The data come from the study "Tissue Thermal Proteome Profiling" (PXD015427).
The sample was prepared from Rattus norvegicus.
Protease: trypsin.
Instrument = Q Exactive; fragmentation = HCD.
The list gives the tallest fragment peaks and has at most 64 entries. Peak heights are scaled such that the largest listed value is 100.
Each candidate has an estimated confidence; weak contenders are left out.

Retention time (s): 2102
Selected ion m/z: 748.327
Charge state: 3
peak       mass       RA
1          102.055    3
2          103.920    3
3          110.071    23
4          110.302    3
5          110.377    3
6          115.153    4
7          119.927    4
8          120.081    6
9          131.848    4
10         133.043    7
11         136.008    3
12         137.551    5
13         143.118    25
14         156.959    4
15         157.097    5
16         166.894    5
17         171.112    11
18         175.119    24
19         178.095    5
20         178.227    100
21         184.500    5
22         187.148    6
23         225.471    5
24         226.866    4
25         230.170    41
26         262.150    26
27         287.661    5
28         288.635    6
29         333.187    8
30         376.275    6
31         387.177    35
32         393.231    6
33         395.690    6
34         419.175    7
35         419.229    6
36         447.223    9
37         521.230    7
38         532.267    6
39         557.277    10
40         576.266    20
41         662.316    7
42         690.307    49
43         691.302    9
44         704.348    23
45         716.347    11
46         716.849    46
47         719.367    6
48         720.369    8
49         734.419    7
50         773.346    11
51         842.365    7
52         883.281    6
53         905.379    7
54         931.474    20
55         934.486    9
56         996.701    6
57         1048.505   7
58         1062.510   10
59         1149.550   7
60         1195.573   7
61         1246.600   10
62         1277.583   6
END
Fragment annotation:
| m/z | ion |
|---|---|
| 175.119 | y1 +R |
| 333.187 | y3 +GT |
| 557.277 | y5 +SH |
| 704.348 | y6 +F |
| 931.474 | y8 +NL |
| 1062.510 | y9 +M |
| 1149.550 | y10 +S |
| 1246.600 | y11 +P |
| 447.223 | b2 +(+229.16)-GC(+57.02) |
| 576.266 | b3 +E |
| 690.307 | b4 +N |
| 773.346 | b5-CH4SO |
| 419.229 | a2 |
| 662.316 | a4 |
| 102.055 | Imm-E |
| 110.071 | Imm-H |
| 120.081 | Imm-F |
| 133.043 | Imm-C(cam) |
| 230.170 | intact tag |
Best hit: (+229.16)-GC(+57.02)ENM(+15.99)C(+57.02)PSMNLFSHGTR
Confidence: almost certain, 99%
Mods: a TMT 6/10/11-plex tag on the N-terminus, carbamidomethylation on C2, oxidation on M5 and carbamidomethylation on C6
Formula: C87[13C]4H144N27[15N]O30S4
Protein: Acrosomal vesicle protein 1 (Acrv1, A0A8I6A9C9)
Residues: 247-263
Termini: one end was not made by the enzyme